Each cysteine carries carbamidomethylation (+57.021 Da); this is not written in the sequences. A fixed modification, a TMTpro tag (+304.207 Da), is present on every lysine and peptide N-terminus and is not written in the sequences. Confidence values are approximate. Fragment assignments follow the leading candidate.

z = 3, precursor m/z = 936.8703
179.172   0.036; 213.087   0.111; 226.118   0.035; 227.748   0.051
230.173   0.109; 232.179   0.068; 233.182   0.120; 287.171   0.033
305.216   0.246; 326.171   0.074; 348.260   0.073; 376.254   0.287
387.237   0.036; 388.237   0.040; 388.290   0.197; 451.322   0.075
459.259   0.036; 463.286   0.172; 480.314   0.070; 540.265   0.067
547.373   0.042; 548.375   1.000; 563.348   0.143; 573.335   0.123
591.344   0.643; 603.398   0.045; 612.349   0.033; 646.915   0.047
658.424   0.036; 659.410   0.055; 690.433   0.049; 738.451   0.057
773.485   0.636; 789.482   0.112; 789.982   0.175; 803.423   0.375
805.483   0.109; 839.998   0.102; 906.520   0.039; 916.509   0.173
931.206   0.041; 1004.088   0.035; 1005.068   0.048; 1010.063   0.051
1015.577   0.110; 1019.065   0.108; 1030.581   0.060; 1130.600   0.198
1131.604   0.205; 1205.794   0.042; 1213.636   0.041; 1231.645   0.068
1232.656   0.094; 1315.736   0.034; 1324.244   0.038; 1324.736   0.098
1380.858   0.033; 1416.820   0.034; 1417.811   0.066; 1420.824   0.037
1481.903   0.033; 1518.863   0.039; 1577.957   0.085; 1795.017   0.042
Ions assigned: 451.322 [y_1] | 548.375 [y_2] | 773.485 [y_4] | 1205.794 [y_5] | 603.398 [y_5^2] | 646.915 [y_6^2] | 690.433 [y_7^2] | 1577.957 [y_9] | 789.482 [y_9^2] | 839.998 [y_10^2] | 376.254 [b_1] | 463.286 [b_2] | 591.344 [b_3] | 803.423 [b_5] | 916.509 [b_6] | 1015.577 [b_7] | 1130.600 [b_8] | 1231.645 [b_9] | 658.424 [y_3-18] | 659.410 [y_3-17] | 573.335 [b_3-18] | 1213.636 [b_9-18] | 1010.063 [b_14-17^2] | 348.260 [a_1] | 563.348 [a_3] | 931.206 [precursor-17^3] | 213.087 [internal PD] | 226.118 [internal QP] | 326.171 [internal PDL] | 540.265 [internal PDLVD] | 305.216 [cleaved tag] | 789.982 [y_9^2 M+1] | 1131.604 [b_8 M+1] | 1232.656 [b_9 M+1]
Match: ASQPDLVDTPTSSKPQPK
Reliability: 99%
PTMs: only the fixed ones | Calculated mass: 2807.5851 Da | Explained intensity: 76% | Bonds covered: 14 of 17 | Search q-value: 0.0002 | From protein: Proliferation marker protein Ki-67 (MKI67, P46013) | Species: Homo sapiens

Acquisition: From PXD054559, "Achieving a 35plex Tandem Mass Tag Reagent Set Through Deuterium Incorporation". The sample under study is from Homo sapiens. Sample details: material: cells. Protein cleavage by trypsin. Method used for fragmentation: HCD.